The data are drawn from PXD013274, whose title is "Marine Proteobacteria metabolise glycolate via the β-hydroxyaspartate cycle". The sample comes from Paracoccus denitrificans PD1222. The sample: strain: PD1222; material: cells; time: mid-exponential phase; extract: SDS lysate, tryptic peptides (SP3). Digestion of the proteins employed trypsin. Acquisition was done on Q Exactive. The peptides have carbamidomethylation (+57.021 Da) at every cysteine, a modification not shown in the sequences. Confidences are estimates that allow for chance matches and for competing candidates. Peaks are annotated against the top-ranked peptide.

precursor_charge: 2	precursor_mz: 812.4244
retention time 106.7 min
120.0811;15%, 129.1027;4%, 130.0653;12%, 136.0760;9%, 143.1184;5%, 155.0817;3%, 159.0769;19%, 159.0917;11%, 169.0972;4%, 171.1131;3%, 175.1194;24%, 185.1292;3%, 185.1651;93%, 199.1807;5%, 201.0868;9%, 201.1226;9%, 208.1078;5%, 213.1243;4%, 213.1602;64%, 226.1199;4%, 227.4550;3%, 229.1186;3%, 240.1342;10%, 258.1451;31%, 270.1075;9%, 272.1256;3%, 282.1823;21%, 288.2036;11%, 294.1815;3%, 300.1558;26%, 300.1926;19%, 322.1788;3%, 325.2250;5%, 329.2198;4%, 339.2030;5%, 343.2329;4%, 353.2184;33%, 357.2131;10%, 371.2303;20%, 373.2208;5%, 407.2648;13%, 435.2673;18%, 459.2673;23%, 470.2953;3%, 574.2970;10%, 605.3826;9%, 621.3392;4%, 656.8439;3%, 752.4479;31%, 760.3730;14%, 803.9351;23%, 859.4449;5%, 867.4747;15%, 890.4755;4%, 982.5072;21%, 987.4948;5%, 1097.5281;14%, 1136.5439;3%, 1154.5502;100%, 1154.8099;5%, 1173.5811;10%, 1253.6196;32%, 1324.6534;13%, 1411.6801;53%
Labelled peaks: {"y1": 175.1194, "y2": 288.2036, "y5": 605.3826, "y6": 752.4479, "y7": 867.4747, "y8": 982.5072, "y9": 1097.5281, "y10": 1154.5502, "y11": 1253.6196, "y12": 1324.6534, "y13": 1411.6801, "b2": 213.1602, "b3": 300.1926, "b4": 371.2303, "b5": 470.2953, "y10-H2O": 1136.5439, "b3-H2O": 282.1823, "b4-H2O": 353.2184, "a2": 185.1651, "a4": 343.2329, "internal AV-CO": 143.1184, "internal SA": 159.0769, "internal AV": 171.1131, "internal VSA-H2O": 240.1342, "internal VSA": 258.1451, "internal VGD": 272.1256, "internal VSAV": 357.2131, "imm(F)": 120.0811}
Shortlist: {"IVSAVGDDDFGLFLR": "very high"}
PTMs: none | Molecular formula: C74H114N18O23 | Monoisotopic mass: 1622.8304 Da | Error: +2.4 ppm | Protein: PfkB domain protein (Pden_0251, A1AYM1)